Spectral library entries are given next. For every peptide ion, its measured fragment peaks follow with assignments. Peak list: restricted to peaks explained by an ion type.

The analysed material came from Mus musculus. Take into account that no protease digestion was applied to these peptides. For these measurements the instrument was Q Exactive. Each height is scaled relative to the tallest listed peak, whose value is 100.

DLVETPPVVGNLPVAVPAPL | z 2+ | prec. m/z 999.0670
102.055	3	immonium E
141.102	3	internal PA-CO
169.097	5	internal PA
197.129	4	internal PV
201.123	3	a2
211.144	2	y2-H2O
229.121	8	b2
229.155	100	y2
268.165	5	internal PVA
294.181	5	internal PPV
300.192	4	y3
328.187	4	b3
330.165	3	internal VET
367.234	2	internal PVAV
393.249	8	internal PPVV
397.244	28	y4
450.272	2	internal PPVVG
457.228	2	b4
540.264	2	b5-H2O
558.275	3	b5
564.316	4	internal PPVVGN
763.472	3	y8
851.454	2	b8
950.519	4	b9
1234.667	4	b12
1439.866	2	y15
Certainty: 99%

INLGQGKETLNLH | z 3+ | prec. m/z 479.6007
102.055	14	immonium E
110.071	100	immonium H
143.118	10	internal LG-CO
156.076	99	y1
171.112	7	internal LG
187.143	9	internal TL-CO
200.139	32	a2
211.107	14	b2-NH3
215.139	9	internal TL
228.134	44	b2
240.134	9	y4-NH3++
251.150	16	y2-H2O
269.160	17	y2
383.201	11	y3
597.331	16	y5
726.374	16	y6
911.493	14	y8
941.503	12	b9
1022.520	14	y9-NH3
1096.577	43	y10
1209.656	40	y11
1306.669	32	y12-NH3
1323.697	38	y12
Certainty: 99%

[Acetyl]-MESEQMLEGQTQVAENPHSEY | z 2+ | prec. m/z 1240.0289
102.053	4	immonium E
110.069	6	immonium H
174.055	12	b1
199.071	14	internal ES-H2O
217.081	12	internal ES
225.097	9	internal HS
235.118	31	internal PH
240.097	4	internal EQ-H2O
258.108	5	internal EQ
303.100	25	b2
327.129	4	internal SEQ-H2O
345.139	19	internal SEQ
372.121	23	b3-H2O
373.189	4	internal QML
390.131	19	b3
451.192	8	internal PHSE
474.181	13	internal ESEQ
501.164	64	b4-H2O
502.231	5	internal EQML
517.202	9	y4-H2O
519.173	56	b4
535.213	51	y4
614.255	15	y5-H2O
629.221	11	b5-H2O
632.266	82	y5
647.232	56	b5
729.282	5	y6-NH3
746.308	30	y6
760.259	6	b6-H2O
778.271	100	b6
857.338	9	y7-H2O
875.350	17	y7
891.356	21	b7
928.376	5	y8-H2O
946.387	57	y8
1020.396	6	b8
1045.456	22	y9
1156.489	7	y10-NH3
1173.513	9	y10
1274.561	18	y11
1306.519	5	b11
1441.624	7	y13-H2O
1459.642	33	y13
1533.653	6	b13
1588.683	6	y14
1701.759	9	y15
Certainty: 99%

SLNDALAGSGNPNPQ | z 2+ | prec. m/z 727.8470
130.050	3	y1-NH3
147.076	14	y1
173.128	8	a2
201.123	6	b2
212.102	8	internal NP
227.102	5	y2-NH3
230.077	4	internal ND
244.129	100	y2
301.113	7	internal NDA
309.155	2	internal PNP
316.124	2	internal GSGN
412.179	4	b4-H2O
414.197	3	internal LNDA
430.192	4	b4
438.197	4	y4-NH3
455.224	16	y4
483.219	9	b5-H2O
484.206	5	b5-NH3
501.229	5	b5
596.306	4	b6-H2O
597.291	2	b6-NH3
614.314	4	b6
667.339	2	b7-H2O
668.325	2	b7-NH3
685.351	3	b7
770.340	7	y8
841.380	5	y9
937.432	2	y10-NH3
1000.465	2	b11
1211.557	2	b13
Certainty: 99%

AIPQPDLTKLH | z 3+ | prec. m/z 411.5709
101.069	10	immonium Q
110.071	28	immonium H
156.076	41	y1
157.133	100	a2
185.128	21	b2
269.160	11	y2
326.169	11	internal PDL
397.256	9	y3
427.219	9	internal PDLT
438.196	5	internal PQPD
498.302	16	y4
555.311	16	internal PDLTK
611.391	7	y5
668.395	24	internal PDLTKL
726.409	7	y6
823.461	85	y7
933.512	24	y8-H2O
1030.550	6	y9-H2O
1048.579	42	y9
Certainty: 99%